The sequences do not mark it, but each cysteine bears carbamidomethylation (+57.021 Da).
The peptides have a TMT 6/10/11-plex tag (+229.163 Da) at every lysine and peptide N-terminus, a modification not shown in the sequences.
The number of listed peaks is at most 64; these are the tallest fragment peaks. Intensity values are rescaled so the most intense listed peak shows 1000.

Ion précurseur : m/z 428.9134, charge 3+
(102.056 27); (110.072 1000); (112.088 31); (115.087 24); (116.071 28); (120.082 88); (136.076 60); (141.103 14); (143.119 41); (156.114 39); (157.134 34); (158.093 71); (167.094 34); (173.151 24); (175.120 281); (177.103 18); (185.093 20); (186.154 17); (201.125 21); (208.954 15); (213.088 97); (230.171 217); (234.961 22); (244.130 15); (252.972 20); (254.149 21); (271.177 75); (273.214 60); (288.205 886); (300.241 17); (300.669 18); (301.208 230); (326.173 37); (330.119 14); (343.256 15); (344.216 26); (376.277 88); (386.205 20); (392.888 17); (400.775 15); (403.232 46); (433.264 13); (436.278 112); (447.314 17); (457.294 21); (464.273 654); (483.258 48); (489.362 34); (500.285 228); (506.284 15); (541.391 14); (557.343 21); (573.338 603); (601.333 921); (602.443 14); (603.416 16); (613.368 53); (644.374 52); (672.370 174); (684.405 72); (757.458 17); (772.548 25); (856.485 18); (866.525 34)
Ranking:
#1 AYHALPDLR 0.99
PTMs: only the fixed ones | Precursor mass error: -0.4 ppm | Cleavages seen: 8 of 8 | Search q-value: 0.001
Peak assignments:
(102.056 27) = ?; (110.072 1000) = imm H; (112.088 31) = imm R-NH3; (115.087 24) = ?; (116.071 28) = ?; (120.082 88) = ?; (136.076 60) = imm Y; (141.103 14) = ?; (143.119 41) = ?; (156.114 39) = ?; (157.134 34) = ?; (158.093 71) = y1-NH3; (167.094 34) = ?; (173.151 24) = ?; (175.120 281) = y1; (177.103 18) = ?; (185.093 20) = int(PD-CO); (186.154 17) = ?; (201.125 21) = ?; (208.954 15) = ?; (213.088 97) = int(PD); (230.171 217) = intact tag; (234.961 22) = ?; (244.130 15) = ?; (252.972 20) = ?; (254.149 21) = ?; (271.177 75) = y2-NH3; (273.214 60) = a1; (288.205 886) = y2; (300.241 17) = ?; (300.669 18) = ?; (301.208 230) = b1; (326.173 37) = int(LPD); (330.119 14) = ?; (343.256 15) = ?; (344.216 26) = ?; (376.277 88) = ?; (386.205 20) = y3-NH3; (392.888 17) = ?; (400.775 15) = ?; (403.232 46) = y3; (433.264 13) = ?; (436.278 112) = a2; (447.314 17) = ?; (457.294 21) = ?; (464.273 654) = b2; (483.258 48) = y4-NH3; (489.362 34) = ?; (500.285 228) = y4; (506.284 15) = ?; (541.391 14) = ?; (557.343 21) = ?; (573.338 603) = a3; (601.333 921) = b3; (602.443 14) = ?; (603.416 16) = ?; (613.368 53) = y5; (644.374 52) = a4; (672.370 174) = b4; (684.405 72) = y6; (757.458 17) = ?; (772.548 25) = ?; (856.485 18) = ?; (866.525 34) = ?

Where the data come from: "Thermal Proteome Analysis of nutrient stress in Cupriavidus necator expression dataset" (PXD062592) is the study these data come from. This sample is of Cupriavidus necator H16 origin. The sample: strain: H16; material: cells. Protein digestion was performed with trypsin. Analysis was carried out on Q Exactive. Processing: isotope clusters collapsed and converted to charge 1; other peaks left as measured.